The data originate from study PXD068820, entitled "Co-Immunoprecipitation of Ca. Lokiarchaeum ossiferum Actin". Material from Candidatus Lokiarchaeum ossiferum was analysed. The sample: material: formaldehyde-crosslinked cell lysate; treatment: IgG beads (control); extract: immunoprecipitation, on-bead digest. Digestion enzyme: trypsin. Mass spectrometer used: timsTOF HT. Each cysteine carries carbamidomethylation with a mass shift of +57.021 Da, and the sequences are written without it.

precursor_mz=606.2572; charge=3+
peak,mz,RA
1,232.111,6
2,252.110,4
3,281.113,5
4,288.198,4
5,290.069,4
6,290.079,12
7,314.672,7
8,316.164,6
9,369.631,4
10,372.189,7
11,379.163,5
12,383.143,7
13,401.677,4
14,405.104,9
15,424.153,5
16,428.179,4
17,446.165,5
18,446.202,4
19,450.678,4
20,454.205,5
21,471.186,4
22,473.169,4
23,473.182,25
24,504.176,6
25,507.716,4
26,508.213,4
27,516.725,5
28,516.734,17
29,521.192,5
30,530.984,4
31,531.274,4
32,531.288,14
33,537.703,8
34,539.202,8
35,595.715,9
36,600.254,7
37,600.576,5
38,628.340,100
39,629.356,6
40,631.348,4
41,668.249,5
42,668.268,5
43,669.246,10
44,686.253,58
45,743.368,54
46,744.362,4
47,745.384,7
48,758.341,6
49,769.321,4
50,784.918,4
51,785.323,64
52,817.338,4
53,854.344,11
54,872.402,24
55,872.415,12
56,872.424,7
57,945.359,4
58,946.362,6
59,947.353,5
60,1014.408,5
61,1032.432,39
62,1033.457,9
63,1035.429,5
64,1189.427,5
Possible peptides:
- GHGMSSEVCEDPENIR [99%]
Molecular formula: C71H113N23O29S2
Precursor mass error: -1.0 ppm
Share of listed intensity explained: 67%
Bond coverage: 9 of 15
Source protein: 1-deoxy-D-xylulose-5-phosphate synthase (NEF87_004248, A0ABY6HWR4)
Protein positions: 220-235
Precursor neutral mass: 1815.750 Da
Order not shown by the fragments: G1-G3, S5-E7, E13-N14, I15-R16
Peak labels:
y(2) 288.198
y(4) 531.288
y(5) 628.340
y(5)^2 314.672
y(6) 743.368
y(6)^2 372.189
y(7) 872.415
y(8) 1032.432
y(8)^2 516.725
b(3) 252.110
b(4) 383.143
b(7) 686.253
b(8) 785.323
b(9) 945.359
b(9)^2 473.182
b(10)^2 537.703
b(11) 1189.427
y(8)-H2O^2 507.716
y(8)-NH3^2 508.213
b(6)-H2O 539.202
b(7)-H2O 668.249
p-H2O^3 600.254
p-NH3^3 600.576
int CE 290.079
int CED 405.104
int VCED 504.176